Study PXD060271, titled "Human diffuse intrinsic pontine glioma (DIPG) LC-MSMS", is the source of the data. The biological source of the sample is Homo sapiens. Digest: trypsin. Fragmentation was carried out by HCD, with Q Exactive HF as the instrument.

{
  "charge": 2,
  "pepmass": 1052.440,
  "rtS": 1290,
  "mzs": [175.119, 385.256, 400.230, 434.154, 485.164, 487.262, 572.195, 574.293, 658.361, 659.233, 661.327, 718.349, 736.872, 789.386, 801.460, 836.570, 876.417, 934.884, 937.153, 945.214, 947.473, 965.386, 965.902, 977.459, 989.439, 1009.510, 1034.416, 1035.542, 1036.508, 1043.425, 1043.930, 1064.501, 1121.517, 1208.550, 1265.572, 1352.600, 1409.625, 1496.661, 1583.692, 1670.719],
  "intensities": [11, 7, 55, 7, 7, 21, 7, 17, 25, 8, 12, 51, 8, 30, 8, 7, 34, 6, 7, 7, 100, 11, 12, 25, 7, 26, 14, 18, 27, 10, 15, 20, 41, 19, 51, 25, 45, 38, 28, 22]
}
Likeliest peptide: SSGN[Deamidated]SSSSGSGSGSTSAGSSSPGAR (85%); or other (15%)
Chemical formula: C76H126N28O42
Calculated mass: 2102.8584 Da
Intensity explained: 65%
Protein: Aspartyl/asparaginyl beta-hydroxylase (ASPH, Q12797)
Residues: 9-33
Taxon: Homo sapiens
Neutral mass: 2102.865 Da
Stretches of unproven order: S1-S5, P22-A24
Identified fragments:
- 175.119: y1
- 400.230: y4
- 434.154: b5
- 487.262: y5
- 574.293: y6
- 661.327: y7
- 718.349: y8
- 789.386: y9
- 876.417: y10
- 977.459: y11
- 1043.425: p-H2O²⁺
- 1043.930: p-NH3²⁺
- 1064.501: y12
- 1121.517: y13
- 1208.550: y14
- 1265.572: y15
- 1352.600: y16
- 1409.625: y17
- 1496.661: y18
- 1583.692: y19
- 1670.719: y20